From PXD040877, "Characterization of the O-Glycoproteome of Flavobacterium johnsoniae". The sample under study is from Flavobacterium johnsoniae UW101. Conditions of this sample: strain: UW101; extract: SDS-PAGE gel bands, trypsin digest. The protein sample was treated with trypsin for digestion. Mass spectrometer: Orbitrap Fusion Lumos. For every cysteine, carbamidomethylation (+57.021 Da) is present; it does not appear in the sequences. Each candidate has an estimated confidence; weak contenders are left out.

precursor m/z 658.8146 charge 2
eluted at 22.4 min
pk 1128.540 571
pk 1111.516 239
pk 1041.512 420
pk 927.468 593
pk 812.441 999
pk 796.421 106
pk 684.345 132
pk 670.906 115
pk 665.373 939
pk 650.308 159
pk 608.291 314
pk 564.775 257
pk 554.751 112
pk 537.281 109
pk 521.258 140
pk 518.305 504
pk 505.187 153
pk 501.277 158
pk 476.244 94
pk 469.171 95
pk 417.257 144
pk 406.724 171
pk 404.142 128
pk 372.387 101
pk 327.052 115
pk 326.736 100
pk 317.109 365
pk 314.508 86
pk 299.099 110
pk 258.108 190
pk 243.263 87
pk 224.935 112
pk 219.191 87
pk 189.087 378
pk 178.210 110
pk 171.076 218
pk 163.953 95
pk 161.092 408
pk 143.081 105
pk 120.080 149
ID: TSSNDFFTNRK
Assignment confidence: 0.99
Runners-up: none in contention
Error: -0.8 ppm
Intensity explained: 81%
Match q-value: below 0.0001
Source protein: Two component regulator three Y domain protein (Fjoh_0602, A5FMD2)
Residues: 1187-1197
Precursor neutral mass: 1315.615 Da
Residues the ladder does not order: N9-K11
Matched peaks: {"y3": 417.257, "y4": 518.305, "y5": 665.373, "y6": 812.441, "y6^2+": 406.724, "y7": 927.468, "y8": 1041.512, "y8^2+": 521.258, "y9": 1128.540, "y9^2+": 564.775, "y10^2+": 608.291, "b2": 189.087, "b5": 505.187, "y4-17": 501.277, "y9-17": 1111.516, "b2-18": 171.076, "b3-18": 258.108, "a2": 161.092, "p-17^2+": 650.308, "int SND-18": 299.099, "int SND": 317.109, "int SSND": 404.142, "imm. F": 120.080}